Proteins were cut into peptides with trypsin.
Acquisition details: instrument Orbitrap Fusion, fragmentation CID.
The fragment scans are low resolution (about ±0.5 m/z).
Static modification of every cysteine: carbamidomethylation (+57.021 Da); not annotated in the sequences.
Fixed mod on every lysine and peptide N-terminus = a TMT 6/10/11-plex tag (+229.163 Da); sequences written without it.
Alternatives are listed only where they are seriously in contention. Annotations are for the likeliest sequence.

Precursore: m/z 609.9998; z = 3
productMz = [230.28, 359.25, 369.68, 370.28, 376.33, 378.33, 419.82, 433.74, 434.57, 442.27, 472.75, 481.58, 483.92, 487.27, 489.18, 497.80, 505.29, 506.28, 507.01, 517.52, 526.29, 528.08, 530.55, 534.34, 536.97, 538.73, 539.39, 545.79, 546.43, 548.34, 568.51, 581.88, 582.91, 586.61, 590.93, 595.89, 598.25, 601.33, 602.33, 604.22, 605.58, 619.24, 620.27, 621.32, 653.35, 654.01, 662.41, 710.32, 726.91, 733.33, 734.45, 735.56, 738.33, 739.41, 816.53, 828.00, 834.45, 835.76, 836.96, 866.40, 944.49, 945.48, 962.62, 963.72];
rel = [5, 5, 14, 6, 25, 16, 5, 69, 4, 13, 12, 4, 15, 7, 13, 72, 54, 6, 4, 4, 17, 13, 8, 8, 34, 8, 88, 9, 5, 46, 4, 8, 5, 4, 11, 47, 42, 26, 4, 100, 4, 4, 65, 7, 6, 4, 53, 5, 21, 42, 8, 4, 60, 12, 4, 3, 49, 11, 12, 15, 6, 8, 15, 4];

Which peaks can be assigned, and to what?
{"y1": 376.33, "y2": 505.29, "y3": 620.27, "y4": 733.33, "y5": 834.45, "y6": 962.62, "y7(2+)": 545.79, "b3": 601.33, "b4": 738.33, "b4(2+)": 369.68, "b5": 866.40, "b5(2+)": 433.74, "b6(2+)": 497.80, "b7(2+)": 548.34, "b9(2+)": 662.41, "y2-H2O": 487.27, "y6-H2O": 944.49, "y6-NH3": 945.48, "y6-H2O(2+)": 472.75, "b7-H2O(2+)": 539.39, "b8-H2O(2+)": 595.89, "b9-H2O(2+)": 653.35, "b6-NH3(2+) or b6-H2O(2+)": 489.18, "prec-H2O(3+)": 604.22, "y2 M+1": 506.28, "y3 M+1": 621.32, "y4 M+1": 734.45, "b4 M+1": 739.41, "y6 M+1": 963.72}

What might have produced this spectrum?
ELEHQQTLDEK
Confidence: near certain, 99%